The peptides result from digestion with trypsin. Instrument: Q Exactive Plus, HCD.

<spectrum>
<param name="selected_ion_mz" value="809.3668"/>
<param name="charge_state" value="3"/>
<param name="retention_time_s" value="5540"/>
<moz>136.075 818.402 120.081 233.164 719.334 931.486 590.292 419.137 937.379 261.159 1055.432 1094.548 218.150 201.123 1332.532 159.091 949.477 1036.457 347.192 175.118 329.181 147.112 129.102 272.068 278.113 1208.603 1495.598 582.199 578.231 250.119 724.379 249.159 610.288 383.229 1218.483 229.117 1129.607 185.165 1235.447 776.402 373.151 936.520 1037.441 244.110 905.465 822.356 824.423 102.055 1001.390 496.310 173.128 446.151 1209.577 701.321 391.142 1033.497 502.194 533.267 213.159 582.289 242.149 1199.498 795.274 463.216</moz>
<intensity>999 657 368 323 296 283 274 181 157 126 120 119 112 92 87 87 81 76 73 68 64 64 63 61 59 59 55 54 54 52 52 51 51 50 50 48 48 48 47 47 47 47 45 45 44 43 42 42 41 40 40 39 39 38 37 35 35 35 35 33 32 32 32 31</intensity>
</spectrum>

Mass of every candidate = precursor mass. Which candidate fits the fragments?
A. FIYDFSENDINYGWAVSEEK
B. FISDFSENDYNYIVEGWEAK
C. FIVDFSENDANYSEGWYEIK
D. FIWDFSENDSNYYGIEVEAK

It is B, FISDFSENDYNYIVEGWEAK. Matched b and y ions by option: 2 for A, 17 for B, 2 for C and 4 for D.

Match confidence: 99%
Fragment ions: 147.112 -> y1; 218.150 -> y2; 347.192 -> y3; 533.267 -> y4; 590.292 -> y5; 719.334 -> y6; 818.402 -> y7; 931.486 -> y8; 1094.548 -> y9; 1208.603 -> y10; 261.159 -> b2; 463.216 -> b4; 610.288 -> b5; 1055.432 -> b9; 1218.483 -> b10; 1332.532 -> b11; 1495.598 -> b12; 129.102 -> y1-H2O; 201.123 -> y2-NH3; 329.181 -> y3-H2O; 701.321 -> y6-H2O; 233.164 -> a2; 582.289 -> a5; 185.165 -> internal IV-CO; 213.159 -> internal IV; 229.117 -> internal VE; 250.119 -> internal YN-CO; 278.113 -> internal YN; 373.151 -> internal EGW; 446.151 -> internal SEND; 502.194 -> internal EGWE; 102.055 -> E immonium; 120.081 -> F immonium; 136.075 -> Y immonium; 159.091 -> W immonium